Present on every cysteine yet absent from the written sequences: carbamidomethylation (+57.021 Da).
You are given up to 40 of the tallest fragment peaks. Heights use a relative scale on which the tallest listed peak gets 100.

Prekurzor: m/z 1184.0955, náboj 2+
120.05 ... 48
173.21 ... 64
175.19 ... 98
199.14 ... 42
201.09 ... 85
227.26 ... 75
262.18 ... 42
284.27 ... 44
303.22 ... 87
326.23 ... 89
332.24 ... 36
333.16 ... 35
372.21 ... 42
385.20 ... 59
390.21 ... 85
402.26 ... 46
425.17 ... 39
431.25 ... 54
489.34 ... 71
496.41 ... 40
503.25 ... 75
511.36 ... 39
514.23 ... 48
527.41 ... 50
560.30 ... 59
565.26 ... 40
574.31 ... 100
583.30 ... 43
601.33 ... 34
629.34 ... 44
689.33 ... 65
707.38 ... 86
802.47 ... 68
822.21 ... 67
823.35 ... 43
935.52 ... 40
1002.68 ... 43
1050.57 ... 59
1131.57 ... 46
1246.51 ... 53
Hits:
#1 TVTTFSELELDESLLDALQDK [99%]
PTMs: none; Molecular formula: C103H167N23O40; Matched intensity: 37%; Bond coverage: 10 of 20; Stretches of unproven order: T1-V2, T3-L10, S13-L14, D20-K21
Matched peaks: 262.18 y2, 390.21 y3, 503.25 y4, 574.31 y5, 689.33 y6, 802.47 y7, 1002.68 y9, 1131.57 y10, 1246.51 y11, 201.09 b2, 385.20 b4-H2O, 173.21 a2, 120.05 F immonium

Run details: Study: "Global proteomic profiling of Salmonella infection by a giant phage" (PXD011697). The sample originates from Salmonella phage SPN3US. Conditions of this sample: material: cells; medium: M9CA medium with glucose. Protease: trypsin. Acquisition was done on Orbitrap Fusion Lumos. The fragment scans are low resolution (about ±0.5 m/z).